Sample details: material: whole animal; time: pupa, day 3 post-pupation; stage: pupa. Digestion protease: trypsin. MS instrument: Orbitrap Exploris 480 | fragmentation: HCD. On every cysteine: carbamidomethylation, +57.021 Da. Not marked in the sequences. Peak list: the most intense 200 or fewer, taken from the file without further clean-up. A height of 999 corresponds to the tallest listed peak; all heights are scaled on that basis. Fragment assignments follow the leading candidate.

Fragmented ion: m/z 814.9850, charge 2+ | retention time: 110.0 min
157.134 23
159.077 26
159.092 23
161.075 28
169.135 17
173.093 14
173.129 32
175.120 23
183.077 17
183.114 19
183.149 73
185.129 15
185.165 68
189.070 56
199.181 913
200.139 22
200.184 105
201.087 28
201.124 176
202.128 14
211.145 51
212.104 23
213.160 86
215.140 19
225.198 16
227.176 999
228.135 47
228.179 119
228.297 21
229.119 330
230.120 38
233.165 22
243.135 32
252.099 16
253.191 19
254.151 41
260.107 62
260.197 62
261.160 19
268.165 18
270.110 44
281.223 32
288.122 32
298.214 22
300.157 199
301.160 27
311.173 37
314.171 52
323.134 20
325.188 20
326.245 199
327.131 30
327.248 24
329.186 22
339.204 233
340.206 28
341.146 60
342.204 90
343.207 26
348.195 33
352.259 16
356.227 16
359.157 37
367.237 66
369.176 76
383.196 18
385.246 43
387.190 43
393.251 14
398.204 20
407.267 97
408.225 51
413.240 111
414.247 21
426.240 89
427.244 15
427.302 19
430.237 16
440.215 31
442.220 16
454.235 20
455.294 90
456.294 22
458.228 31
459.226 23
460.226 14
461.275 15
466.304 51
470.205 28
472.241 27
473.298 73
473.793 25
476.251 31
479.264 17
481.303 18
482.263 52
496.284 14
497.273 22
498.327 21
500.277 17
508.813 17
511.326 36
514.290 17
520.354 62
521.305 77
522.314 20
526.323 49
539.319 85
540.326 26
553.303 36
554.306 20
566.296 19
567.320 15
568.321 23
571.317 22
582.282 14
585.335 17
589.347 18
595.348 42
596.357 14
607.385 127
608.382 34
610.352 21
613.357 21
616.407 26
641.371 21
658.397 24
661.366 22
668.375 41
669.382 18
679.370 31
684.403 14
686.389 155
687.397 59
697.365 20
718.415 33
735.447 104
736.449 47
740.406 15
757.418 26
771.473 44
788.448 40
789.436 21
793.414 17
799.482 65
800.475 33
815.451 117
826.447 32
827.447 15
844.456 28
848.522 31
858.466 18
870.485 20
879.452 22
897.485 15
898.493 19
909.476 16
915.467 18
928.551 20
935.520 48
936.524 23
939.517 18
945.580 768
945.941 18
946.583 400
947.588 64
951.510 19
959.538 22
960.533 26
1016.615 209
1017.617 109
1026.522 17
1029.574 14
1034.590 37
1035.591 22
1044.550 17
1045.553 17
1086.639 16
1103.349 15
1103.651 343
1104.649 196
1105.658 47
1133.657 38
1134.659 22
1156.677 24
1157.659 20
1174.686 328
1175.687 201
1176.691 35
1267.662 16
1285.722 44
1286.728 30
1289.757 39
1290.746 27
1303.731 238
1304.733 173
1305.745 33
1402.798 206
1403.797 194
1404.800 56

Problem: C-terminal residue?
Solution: Lysine (K).

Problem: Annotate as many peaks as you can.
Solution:
* 159.077 = int AS
* 173.093 = int EA-CO
* 173.129 = int SL-CO
* 183.077 = int EA-H2O
* 183.114 = int SL-H2O
* 183.149 = int PI-CO
* 185.165 = int IV-CO
* 199.181 = a2
* 200.184 = a2 isotope
* 201.087 = int EA
* 201.124 = int SL
* 202.128 = int SL isotope
* 211.145 = int PI
* 213.160 = int IV
* 227.176 = b2
* 228.179 = b2 isotope
* 229.119 = int VE
* 230.120 = int VE isotope
* 233.165 = int LF-CO
* 260.197 = y2
* 261.160 = int LF
* 270.110 = int EAS-H2O
* 288.122 = int EAS
* 300.157 = int VEA
* 301.160 = int VEA isotope
* 311.173 = int IQS-H2O
* 326.245 = b3
* 327.248 = b3 isotope
* 329.186 = int IQS
* 339.204 = int PIQ
* 340.206 = int PIQ isotope
* 342.204 = int IVE
* 343.207 = int IVE isotope
* 348.195 = int SLF
* 359.157 = int EASA
* 387.190 = int VEAS
* 407.267 = y3
* 413.240 = int IVEA
* 414.247 = int IVEA isotope
* 426.240 = int PIQS
* 427.244 = int PIQS isotope
* 455.294 = b4
* 456.294 = b4 isotope
* 461.275 = int SLFI
* 473.298 = y8++
* 476.251 = int QSLF
* 498.327 = a5
* 508.813 = y9++
* 520.354 = y4
* 526.323 = b5
* 539.319 = int PIQSL
* 540.326 = int PIQSL isotope
* 595.348 = b6-H2O
* 596.357 = b6-H2O isotope
* 607.385 = y5
* 608.382 = y5 isotope
* 613.357 = b6
* 684.403 = b7
* 686.389 = int PIQSLF
* 687.397 = int PIQSLF isotope
* 718.415 = y6-NH3
* 735.447 = y6
* 736.449 = y6 isotope
* 848.522 = y7
* 928.551 = y8-NH3
* 945.580 = y8
* 946.583 = y8 isotope
* 947.588 = y8 2nd isotope
* 1016.615 = y9
* 1017.617 = y9 isotope
* 1103.651 = y10
* 1104.649 = y10 isotope
* 1105.658 = y10 2nd isotope
* 1156.677 = y11-H2O
* 1157.659 = y11-NH3
* 1174.686 = y11
* 1175.687 = y11 isotope
* 1176.691 = y11 2nd isotope
* 1285.722 = y12-H2O
* 1286.728 = y12-H2O isotope
* 1303.731 = y12
* 1304.733 = y12 isotope
* 1305.745 = y12 2nd isotope
* 1402.798 = y13
* 1403.797 = y13 isotope
* 1404.800 = y13 2nd isotope

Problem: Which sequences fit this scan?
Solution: IIVEASAPIQSLFIK, probability 99%